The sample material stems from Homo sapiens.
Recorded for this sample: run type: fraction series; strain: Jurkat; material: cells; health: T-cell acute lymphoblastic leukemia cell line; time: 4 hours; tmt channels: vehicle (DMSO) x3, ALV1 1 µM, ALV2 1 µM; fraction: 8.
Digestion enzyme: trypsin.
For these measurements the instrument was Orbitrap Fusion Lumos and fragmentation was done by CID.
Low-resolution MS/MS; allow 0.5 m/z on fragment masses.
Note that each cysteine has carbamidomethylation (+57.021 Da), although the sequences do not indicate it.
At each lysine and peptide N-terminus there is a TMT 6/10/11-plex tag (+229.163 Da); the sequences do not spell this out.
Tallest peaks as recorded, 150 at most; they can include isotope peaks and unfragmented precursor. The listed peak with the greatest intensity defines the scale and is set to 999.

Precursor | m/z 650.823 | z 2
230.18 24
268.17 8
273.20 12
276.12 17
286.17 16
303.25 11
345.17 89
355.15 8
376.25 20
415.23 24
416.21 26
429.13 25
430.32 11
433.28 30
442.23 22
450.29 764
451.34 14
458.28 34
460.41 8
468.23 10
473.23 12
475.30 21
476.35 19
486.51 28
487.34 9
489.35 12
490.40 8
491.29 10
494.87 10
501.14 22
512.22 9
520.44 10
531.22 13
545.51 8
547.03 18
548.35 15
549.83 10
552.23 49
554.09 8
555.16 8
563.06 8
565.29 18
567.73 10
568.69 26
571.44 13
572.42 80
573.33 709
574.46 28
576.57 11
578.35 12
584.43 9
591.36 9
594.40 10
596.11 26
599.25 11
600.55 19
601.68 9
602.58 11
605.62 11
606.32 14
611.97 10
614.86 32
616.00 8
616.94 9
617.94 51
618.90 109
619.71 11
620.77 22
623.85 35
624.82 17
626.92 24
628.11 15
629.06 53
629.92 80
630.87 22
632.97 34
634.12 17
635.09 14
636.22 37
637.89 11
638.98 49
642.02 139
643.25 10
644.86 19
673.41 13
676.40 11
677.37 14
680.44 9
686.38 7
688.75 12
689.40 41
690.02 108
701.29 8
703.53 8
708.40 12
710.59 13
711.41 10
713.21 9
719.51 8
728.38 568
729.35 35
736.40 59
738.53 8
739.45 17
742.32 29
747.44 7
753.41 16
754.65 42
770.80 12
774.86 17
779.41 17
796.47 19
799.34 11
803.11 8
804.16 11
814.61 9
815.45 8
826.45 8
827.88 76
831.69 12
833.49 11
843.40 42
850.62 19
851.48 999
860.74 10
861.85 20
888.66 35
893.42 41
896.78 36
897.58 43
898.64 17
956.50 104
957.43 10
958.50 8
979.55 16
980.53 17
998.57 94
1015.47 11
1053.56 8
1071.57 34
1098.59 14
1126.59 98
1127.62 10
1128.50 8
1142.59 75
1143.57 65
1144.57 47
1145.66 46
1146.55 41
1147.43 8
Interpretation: DLDYDFQR (prob. 99%)
Theoretical neutral mass: 1299.6298 Da | Matched intensity: 58% | Bond coverage: 7 of 7 | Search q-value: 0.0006 | Neutral mass: 1299.631 Da | Residues whose order the peaks leave open: none
Annotated peaks:
345.17  b1+
433.28  y3-NH3+
450.29  y3+
451.34  y3+ isotope
458.28  b2+
573.33  b3+
574.46  b3+ isotope
642.02  prec-H2O++
728.38  y5+
729.35  y5+ isotope
736.40  b4+
843.40  y6+
851.48  b5+
956.50  y7+
957.43  y7+ isotope
998.57  b6+
1126.59  b7+
1127.62  b7+ isotope